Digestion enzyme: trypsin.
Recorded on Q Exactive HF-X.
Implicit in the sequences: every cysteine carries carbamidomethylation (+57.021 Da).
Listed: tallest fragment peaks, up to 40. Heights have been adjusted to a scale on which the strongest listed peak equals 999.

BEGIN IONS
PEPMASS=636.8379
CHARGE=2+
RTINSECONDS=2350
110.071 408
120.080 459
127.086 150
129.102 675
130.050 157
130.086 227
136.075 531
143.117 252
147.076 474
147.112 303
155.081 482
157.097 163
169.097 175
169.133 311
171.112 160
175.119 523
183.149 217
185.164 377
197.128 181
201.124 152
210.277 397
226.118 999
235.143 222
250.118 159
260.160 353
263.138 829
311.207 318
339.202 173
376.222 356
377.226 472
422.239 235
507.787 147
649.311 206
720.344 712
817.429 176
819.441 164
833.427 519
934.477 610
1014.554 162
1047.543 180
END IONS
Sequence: PGALTIATNMAGR
Match confidence: 99%
Calculated mass: 1271.6656 Da | Explained intensity: 36% | Bond coverage: 7 of 12 | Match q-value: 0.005
Marked peaks: a2 (127.09) | b2 (155.08) | y1 (175.12) | b3 (226.12) | a4 (311.21) | b4 (339.20) | b5-H2O (422.24) | y6 (649.31) | y7 (720.34) | y8 (833.43) | y9 (934.48)